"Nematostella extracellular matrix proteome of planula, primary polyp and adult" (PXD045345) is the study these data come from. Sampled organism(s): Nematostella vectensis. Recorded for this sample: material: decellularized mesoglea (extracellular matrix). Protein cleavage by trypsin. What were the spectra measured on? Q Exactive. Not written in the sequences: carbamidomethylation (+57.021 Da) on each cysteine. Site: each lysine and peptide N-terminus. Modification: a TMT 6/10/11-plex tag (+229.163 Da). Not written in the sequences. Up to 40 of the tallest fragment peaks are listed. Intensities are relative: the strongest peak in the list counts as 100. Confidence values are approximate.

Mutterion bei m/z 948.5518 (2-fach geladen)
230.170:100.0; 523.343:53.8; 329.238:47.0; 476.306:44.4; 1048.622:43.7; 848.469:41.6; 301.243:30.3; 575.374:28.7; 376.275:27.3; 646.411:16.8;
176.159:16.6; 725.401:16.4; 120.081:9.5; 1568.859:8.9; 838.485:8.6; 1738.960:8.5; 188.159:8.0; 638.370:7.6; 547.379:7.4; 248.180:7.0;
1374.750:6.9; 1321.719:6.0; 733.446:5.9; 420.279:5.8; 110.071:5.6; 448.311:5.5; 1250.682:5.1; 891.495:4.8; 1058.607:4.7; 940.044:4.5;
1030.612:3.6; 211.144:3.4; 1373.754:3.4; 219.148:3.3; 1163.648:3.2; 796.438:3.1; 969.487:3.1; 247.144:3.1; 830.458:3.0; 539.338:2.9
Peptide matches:
1. VFVASDPLLSDFK (0.99)
Formula: C84[13C]8H144N16[15N]2O24 | Monoisotopic mass: 1895.0810 Da | Explained intensity: 86% | Cleavages seen: 11 of 12 | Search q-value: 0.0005 | Source protein: AAA+ ATPase domain-containing protein (NEMVEDRAFT_v1g135061, A7SWB3) | Protein positions: 443-455 | Species: Nematostella vectensis | Stretches of unproven order: P7-L8
Annotation: imm. F 120.081, int(PL) 211.144, int(FV-CO) 219.148, intact tag 230.170, int(FV) 247.144, a1 301.243, b1 329.238, y1 376.275, a2 448.311, b2 476.306, y2 523.343, a3 547.379, b3 575.374, y3 638.370, b4 646.411, y4 725.401, b5 733.446, b6-H2O 830.458, y5 838.485, b6 848.469, y7-H2O 1030.612, y7 1048.622, b8 1058.607, y8 1163.648, y9 1250.682, y10 1321.719, b11 1373.754